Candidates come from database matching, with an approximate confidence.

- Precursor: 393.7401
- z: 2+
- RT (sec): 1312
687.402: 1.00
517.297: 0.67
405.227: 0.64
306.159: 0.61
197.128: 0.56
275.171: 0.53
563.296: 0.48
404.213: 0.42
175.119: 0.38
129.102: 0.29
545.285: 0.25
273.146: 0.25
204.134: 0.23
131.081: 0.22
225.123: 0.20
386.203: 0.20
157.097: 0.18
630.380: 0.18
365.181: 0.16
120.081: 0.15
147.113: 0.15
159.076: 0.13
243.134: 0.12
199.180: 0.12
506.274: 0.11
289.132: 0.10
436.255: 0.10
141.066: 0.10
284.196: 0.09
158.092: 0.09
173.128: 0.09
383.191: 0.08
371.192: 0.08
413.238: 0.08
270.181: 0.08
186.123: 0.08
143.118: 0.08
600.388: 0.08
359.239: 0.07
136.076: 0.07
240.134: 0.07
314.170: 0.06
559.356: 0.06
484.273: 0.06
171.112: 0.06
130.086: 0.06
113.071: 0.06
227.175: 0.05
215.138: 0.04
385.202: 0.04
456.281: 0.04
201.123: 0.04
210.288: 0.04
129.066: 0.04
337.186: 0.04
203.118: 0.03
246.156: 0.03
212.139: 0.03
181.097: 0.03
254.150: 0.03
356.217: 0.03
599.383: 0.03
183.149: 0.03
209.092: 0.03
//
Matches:
1. VGIIEAGK, probability 99%
Theoretical neutral mass: 785.4647 Da | Precursor mass error: +1.2 ppm | Explained intensity: 42% | Order not fixed by the main ion series: none
Explained peaks: y_7+ 687.402 | y_5+ 517.297 | y_3+ 275.171 | y_4+ 404.213 | a_2+ 129.102 | y_2+ 204.134 | y_4-H2O+ 386.203 | b_2+ 157.097 | y_6+ 630.380 | y_1+ 147.113 | int GII 284.196 | int IEAG 371.192 | int GIIE 413.238 | b_3+ 270.181 | y_2-H2O+ 186.123 | int IEA 314.170 | y_1-NH3+ 130.086 | int IIE 356.217

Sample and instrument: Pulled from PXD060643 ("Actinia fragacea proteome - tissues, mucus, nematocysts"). The sample derives from Actinia fragacea. Protease for the digest: trypsin. Acquisition instrument: Q Exactive HF.